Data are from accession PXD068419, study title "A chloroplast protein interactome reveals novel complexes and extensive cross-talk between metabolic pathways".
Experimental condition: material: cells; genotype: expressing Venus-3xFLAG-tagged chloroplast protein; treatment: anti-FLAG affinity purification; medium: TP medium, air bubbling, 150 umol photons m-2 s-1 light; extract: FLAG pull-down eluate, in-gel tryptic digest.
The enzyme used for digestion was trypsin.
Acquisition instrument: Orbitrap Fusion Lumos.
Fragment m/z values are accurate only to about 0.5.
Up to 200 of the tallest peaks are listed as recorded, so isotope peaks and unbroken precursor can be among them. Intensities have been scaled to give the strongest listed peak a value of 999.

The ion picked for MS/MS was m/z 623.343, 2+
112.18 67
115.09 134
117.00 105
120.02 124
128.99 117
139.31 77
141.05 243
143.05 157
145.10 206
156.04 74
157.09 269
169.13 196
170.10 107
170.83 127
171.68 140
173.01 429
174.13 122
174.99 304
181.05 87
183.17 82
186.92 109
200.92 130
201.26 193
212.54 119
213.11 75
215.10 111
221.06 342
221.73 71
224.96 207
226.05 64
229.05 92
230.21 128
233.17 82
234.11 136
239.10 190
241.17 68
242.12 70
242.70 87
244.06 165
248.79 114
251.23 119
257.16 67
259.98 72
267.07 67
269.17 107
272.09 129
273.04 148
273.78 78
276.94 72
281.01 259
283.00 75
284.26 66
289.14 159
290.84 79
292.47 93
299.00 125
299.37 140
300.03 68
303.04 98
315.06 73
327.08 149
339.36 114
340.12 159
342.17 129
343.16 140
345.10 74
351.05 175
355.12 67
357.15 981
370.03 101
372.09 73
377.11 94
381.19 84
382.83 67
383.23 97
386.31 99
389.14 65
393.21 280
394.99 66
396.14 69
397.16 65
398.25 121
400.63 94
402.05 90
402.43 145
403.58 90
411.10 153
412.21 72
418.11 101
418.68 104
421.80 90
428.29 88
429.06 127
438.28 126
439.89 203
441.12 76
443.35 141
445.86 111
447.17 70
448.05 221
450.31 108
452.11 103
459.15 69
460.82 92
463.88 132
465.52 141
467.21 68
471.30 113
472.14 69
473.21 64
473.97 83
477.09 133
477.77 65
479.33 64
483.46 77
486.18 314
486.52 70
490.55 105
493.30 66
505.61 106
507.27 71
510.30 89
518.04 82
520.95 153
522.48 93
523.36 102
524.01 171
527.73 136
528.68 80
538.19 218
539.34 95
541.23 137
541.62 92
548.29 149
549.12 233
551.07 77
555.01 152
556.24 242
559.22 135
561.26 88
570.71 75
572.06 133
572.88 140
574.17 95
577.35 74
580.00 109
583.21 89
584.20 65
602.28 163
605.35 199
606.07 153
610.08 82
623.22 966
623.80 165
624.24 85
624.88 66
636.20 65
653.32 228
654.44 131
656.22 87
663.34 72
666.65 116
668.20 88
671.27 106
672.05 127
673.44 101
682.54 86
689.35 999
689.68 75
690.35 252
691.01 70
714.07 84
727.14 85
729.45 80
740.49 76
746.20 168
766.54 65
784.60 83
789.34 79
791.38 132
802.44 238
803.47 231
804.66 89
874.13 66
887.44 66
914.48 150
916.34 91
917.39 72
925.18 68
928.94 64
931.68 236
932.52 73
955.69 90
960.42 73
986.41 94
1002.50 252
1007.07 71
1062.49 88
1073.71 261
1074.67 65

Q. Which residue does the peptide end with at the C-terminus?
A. Arginine, i.e. R.

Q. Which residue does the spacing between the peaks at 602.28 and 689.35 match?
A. Taking the difference yields 87.07, in agreement with serine (S), residue mass 87.03.

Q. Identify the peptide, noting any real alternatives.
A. TAAAEISTVINR (prob. 99%)

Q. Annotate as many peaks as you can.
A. 145.10 a2 | 157.09 y1-H2O | 173.01 b2 | 174.99 y1 | 244.06 b3 | 272.09 y2-NH3 | 289.14 y2 | 315.06 b4 | 602.28 y5 | 689.35 y6 | 802.44 y7 | 1002.50 y9

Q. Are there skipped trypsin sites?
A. No, none.

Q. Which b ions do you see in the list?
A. b2, b3 and b4.

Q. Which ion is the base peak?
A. m/z 689.35 = y6; the last 6 residues (STVINR), charge 1+.